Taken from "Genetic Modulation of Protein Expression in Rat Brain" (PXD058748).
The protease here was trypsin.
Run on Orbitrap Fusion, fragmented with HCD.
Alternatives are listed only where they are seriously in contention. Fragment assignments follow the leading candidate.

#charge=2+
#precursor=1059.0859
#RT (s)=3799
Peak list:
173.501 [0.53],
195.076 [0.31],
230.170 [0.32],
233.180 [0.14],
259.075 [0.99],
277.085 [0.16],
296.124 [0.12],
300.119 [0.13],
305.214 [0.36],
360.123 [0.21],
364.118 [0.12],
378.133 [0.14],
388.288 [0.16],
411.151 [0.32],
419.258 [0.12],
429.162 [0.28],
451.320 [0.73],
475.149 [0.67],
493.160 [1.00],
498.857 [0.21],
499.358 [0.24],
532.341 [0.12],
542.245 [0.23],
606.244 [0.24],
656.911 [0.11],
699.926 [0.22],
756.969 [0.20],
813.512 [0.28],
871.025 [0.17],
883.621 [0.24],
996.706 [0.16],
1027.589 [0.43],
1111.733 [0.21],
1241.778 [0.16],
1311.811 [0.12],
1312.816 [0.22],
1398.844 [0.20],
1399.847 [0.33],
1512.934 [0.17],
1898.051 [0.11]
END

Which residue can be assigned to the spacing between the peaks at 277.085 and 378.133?
The two peaks differ by 101.048; this matches threonine (T), residue mass 101.048.

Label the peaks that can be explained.
m/z 493.160: b4
m/z 259.075: b2-H2O
m/z 451.320: y1
m/z 475.149: b4-H2O
m/z 305.214: cleaved tag
m/z 1399.847: y7 13C
m/z 429.162: b4-CH4SO
m/z 606.244: b5
m/z 883.621: y2
m/z 542.245: b5-CH4SO
m/z 699.926: y7++
m/z 360.123: b3-H2O
m/z 1111.733: y4
m/z 1398.844: y7
m/z 996.706: y3
m/z 277.085: b2
m/z 378.133: b3
m/z 1311.811: y6
m/z 364.118: int(M[+15.9949]TD)

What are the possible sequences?
[+42.0106]-SM[+15.9949]TDLLSAEDIK[+304.2071]K[+304.2071]
ID confidence: 0.99
Alternatives: none

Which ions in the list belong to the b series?
b2, b3, b4 and b5.